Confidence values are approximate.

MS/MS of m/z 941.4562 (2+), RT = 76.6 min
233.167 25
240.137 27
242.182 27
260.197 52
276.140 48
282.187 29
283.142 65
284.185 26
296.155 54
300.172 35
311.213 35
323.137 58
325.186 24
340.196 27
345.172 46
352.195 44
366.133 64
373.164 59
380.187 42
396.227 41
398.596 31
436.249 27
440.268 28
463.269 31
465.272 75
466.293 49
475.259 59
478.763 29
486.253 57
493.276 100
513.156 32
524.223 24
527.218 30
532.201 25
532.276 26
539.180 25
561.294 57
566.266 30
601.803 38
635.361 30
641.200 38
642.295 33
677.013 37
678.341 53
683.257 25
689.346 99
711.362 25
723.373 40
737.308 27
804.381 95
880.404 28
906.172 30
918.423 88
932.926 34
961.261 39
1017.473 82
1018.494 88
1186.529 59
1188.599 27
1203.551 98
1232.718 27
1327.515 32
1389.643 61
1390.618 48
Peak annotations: 260.197: y2; 561.294: y5; 689.346: y6; 804.381: y7; 918.423: y8; 1017.473: y9; 1203.551: y10; 1389.643: y11; 380.187: b5; 493.276: b6; 486.253: y4-H2O; 1186.529: y10-NH3; 475.259: b6-H2O; 352.195: a5
ID: GPGPALWWVNDQGDEIK
Reliability: near certain
Formula: C86H124N22O26; Calculated monoisotopic mass: 1880.9057 Da; Precursor mass error: -4.2 ppm; Bond coverage: 9 of 16; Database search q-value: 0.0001; Stretches of unproven order: G1-A5, G13-E15, I16-K17

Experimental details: Species of origin: Rattus norvegicus. Experimental condition: strain: Sprague-Dawley; material: liver tissue. The sample was digested using trypsin. Instrument used: impact II.